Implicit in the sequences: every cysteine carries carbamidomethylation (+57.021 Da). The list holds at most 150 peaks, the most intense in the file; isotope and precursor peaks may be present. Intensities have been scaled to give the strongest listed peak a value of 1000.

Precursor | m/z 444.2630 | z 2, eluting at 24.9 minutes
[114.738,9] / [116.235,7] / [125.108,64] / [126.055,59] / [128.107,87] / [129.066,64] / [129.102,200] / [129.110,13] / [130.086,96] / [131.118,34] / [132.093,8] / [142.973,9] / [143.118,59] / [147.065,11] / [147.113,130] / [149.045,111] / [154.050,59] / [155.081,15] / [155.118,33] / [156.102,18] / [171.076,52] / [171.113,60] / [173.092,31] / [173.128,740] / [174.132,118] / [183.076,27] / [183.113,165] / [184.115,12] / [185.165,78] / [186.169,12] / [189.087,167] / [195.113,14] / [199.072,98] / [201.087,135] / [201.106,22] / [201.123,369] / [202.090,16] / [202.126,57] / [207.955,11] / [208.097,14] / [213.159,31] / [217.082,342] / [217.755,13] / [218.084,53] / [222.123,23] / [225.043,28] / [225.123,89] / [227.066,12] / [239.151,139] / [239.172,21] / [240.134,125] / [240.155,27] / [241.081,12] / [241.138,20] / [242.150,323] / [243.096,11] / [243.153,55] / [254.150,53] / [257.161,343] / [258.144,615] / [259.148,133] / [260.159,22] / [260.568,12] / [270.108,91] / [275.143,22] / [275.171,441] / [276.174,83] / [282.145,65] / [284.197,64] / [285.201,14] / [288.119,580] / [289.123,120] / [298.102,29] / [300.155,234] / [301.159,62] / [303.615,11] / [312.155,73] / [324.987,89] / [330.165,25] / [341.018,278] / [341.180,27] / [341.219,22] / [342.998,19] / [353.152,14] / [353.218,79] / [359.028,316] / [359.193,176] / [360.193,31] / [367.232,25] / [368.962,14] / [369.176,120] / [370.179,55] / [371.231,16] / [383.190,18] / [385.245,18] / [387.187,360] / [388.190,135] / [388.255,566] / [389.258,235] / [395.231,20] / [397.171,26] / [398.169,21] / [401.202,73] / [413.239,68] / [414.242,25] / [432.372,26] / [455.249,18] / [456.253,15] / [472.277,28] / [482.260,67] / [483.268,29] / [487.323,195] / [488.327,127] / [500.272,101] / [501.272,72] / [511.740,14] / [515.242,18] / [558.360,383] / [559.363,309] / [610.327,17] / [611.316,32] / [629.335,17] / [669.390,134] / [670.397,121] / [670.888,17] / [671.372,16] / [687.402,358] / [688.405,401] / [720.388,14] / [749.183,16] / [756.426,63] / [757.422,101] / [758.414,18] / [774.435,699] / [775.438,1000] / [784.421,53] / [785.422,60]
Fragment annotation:
* 147.113 = y_1+
* 275.171 = y_2+
* 388.255 = y_3+
* 487.323 = y_4+
* 558.360 = y_5+
* 687.402 = y_6+
* 774.435 = y_7+
* 201.123 = b_2+
* 330.165 = b_3+
* 401.202 = b_4+
* 500.272 = b_5+
* 129.102 = y_1-H2O+
* 130.086 = y_1-NH3+
* 257.161 = y_2-H2O+
* 258.144 = y_2-NH3+
* 371.231 = y_3-NH3+
* 669.390 = y_6-H2O+
* 756.426 = y_7-H2O+
* 183.113 = b_2-H2O+
* 312.155 = b_3-H2O+
* 383.190 = b_4-H2O+
* 482.260 = b_5-H2O+
* 173.128 = a_2+
* 472.277 = a_5+
* 143.118 = int. AV-CO
* 171.113 = int. AV
* 173.092 = int. EA-CO
* 183.076 = int. EA-H2O
* 185.165 = int. VI-CO
* 189.087 = int. SE-CO
* 199.072 = int. SE-H2O
* 201.087 = int. EA
* 213.159 = int. VI
* 217.082 = int. SE
* 242.150 = int. IQ
* 270.108 = int. SEA-H2O
* 282.145 = int. EAV-H2O
* 284.197 = int. AVI
* 288.119 = int. SEA
* 300.155 = int. EAV
* 341.219 = int. VIQ
* 387.187 = int. SEAV
* 413.239 = int. EAVI
* 174.132 = a_2+ M+1
* 184.115 = b_2-H2O+ M+1
* 186.169 = int. VI-CO M+1
* 202.090 = int. EA M+1
* 202.126 = b_2+ M+1
* 218.084 = int. SE M+1
* 243.153 = int. IQ M+1
* 259.148 = y_2-NH3+ M+1
* 276.174 = y_2+ M+1
* 285.201 = int. AVI M+1
* 289.123 = int. SEA M+1
* 301.159 = int. EAV M+1
* 388.190 = int. SEAV M+1
* 389.258 = y_3+ M+1
* 414.242 = int. EAVI M+1
* 483.268 = b_5-H2O+ M+1
* 488.327 = y_4+ M+1
Suggested sequence: ISEAVIQK
Chance of being right: 99%
Calculated mass: 886.5124 Da; Precursor mass error: -1.1 ppm; Backbone bonds with an ion: 7 of 7; From protein: Guanine deaminase (GDA, Q9Y2T3)

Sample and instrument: Sample origin: Homo sapiens. Fragmentation method: HCD.